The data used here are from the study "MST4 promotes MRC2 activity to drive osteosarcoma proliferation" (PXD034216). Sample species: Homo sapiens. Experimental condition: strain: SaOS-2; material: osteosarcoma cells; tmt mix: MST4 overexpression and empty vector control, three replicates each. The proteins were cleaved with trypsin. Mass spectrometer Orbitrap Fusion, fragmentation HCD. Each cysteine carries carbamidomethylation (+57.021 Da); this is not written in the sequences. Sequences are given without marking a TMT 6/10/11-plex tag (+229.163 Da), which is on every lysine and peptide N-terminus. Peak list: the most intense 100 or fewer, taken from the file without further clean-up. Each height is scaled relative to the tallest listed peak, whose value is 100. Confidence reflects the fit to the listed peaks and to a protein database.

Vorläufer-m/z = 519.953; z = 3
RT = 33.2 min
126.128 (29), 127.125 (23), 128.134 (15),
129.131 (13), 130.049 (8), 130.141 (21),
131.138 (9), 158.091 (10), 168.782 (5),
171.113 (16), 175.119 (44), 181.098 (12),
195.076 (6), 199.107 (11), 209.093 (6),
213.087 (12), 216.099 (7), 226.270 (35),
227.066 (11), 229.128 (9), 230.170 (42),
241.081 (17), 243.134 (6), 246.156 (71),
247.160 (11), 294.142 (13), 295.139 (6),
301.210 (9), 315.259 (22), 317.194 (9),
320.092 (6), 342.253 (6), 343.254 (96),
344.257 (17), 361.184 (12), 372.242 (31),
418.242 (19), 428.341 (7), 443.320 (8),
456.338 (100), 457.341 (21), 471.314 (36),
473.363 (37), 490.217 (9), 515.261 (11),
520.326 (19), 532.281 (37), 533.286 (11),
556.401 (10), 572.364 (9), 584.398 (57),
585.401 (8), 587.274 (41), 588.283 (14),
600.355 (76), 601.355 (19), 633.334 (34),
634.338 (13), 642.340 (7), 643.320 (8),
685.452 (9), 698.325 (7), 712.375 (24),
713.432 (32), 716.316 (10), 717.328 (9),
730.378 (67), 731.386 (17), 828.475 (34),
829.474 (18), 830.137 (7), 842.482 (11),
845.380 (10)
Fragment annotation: y1 = 175.119 | y2 = 246.156 | y3 = 317.194 | y4 = 418.242 | y5 = 532.281 | y6 = 633.334 | y7 = 730.378 | b1 = 343.254 | b2 = 456.338 | b3 = 584.398 | b4 = 713.432 | b5 = 828.475 | y1-NH3 = 158.091 | y2-NH3 = 229.128 | y5-NH3 = 515.261 | y7-H2O = 712.375 | a1 = 315.259 | a2 = 428.341 | a3 = 556.401 | PT-CO internal = 171.113 | PT-H2O internal = 181.098 | PT internal = 199.107 | DP internal = 213.087 | TN internal = 216.099 | tag ion = 230.170 | reporter = 126.128 | reporter = 127.125 | reporter = 128.134 | reporter = 129.131 | reporter = 130.141 | reporter = 131.138 | y2 iso1 = 247.160 | b1 iso1 = 344.257 | b2 iso1 = 457.341 | y5 iso1 = 533.286 | b3 iso1 = 585.401 | y6 iso1 = 634.338 | y7 iso1 = 731.386 | b5 iso1 = 829.474
Candidate: ILQEDPTNTAAR, very strong
Modified residues: only the fixed ones
Elemental formula: C63[13C]4H113N18[15N]O23
Cleavages seen: 11 of 11
Protein's organism: Homo sapiens